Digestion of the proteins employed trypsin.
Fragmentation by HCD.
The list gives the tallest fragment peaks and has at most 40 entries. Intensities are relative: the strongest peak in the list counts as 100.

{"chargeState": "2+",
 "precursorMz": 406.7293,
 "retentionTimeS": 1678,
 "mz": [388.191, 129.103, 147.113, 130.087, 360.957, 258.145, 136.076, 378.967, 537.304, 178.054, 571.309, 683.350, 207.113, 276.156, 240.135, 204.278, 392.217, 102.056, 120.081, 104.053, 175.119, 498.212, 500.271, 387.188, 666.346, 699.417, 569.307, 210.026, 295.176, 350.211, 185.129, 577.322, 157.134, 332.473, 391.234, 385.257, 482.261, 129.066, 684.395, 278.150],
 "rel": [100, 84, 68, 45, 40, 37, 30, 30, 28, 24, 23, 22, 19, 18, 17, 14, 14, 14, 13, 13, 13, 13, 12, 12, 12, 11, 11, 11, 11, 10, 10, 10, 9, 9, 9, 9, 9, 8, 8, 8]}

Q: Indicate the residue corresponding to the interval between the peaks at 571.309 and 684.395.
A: They sit 113.086 apart, and that matches leucine or isoleucine (L/I) (residue mass 113.084).

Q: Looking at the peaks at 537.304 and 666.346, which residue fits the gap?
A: A gap of 129.042 fits glutamate (E), residue mass 129.043.

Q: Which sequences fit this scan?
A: QLPPTEK (strong)

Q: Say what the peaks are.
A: y1-H2O 129.103 | y1 147.113 | y1-NH3 130.087 | y2-H2O 258.145 | b5 537.304 | y5 571.309 | y2 276.156 | immonium E 102.056 | b6 666.346 | y6 684.395

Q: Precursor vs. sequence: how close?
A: The deviation from the calculated m/z of 406.7293 is +0.1 ppm.

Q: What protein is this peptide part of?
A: Transmembrane protein 52B (TMEM52B, Q4KMG9), residues 167 to 173.

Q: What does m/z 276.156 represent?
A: It is y2 at m/z 276.156: the last 2 residues (EK), charge 1+.